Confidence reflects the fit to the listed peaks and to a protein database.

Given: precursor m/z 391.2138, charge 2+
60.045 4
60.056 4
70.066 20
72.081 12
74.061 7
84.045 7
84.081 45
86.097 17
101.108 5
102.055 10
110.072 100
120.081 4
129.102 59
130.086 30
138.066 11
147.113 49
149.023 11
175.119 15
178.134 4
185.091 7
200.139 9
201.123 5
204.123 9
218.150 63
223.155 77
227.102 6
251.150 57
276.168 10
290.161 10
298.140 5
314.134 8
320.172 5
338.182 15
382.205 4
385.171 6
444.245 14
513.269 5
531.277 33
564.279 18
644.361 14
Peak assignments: 147.11 y1+ +K; 218.15 y2+ +A; 444.25 y4+ +PE; 531.28 y5+ +S; 644.36 y6+ +I; 251.15 b2+ +HI; 338.18 b3+ +S; 564.28 b5+ +PE; 129.10 y1-H2O+; 130.09 y1-NH3+; 200.14 y2-H2O+; 201.12 y2-NH3+; 513.27 y5-H2O+; 320.17 b3-H2O+; 223.16 a2+; 382.21 precursor-H2O++; 185.09 int. SP; 227.10 int. PE; 298.14 int. PEA; 314.13 int. SPE; 385.17 int. SPEA; 60.05 Imm-S; 70.07 Imm-P; 84.05 Imm-E-H2O; 84.08 Imm-K-NH3; 86.10 Imm-L/I; 101.11 Imm-K; 102.06 Imm-E; 110.07 Imm-H
First choice: HISPEAK - 99%
Molecular formula: C34H56N10O11; Calculated mass: 780.4130 Da; Intensity explained: 88%; Cleavages seen: 5 of 6; Protein: Alpha-galactosidase (GLA, E1B725); Observed mass: 780.413 Da; Stretches of unproven order: P4-E5

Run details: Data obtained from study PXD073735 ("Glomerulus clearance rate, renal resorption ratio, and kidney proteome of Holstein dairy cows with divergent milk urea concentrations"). Organism(s): Bos taurus. Sample details: strain: German Holstein; material: kidney cortex and medulla; medium: total mixed ration, 15% crude protein. Proteins were digested with trypsin. The mass spectrometer was Q Exactive HF.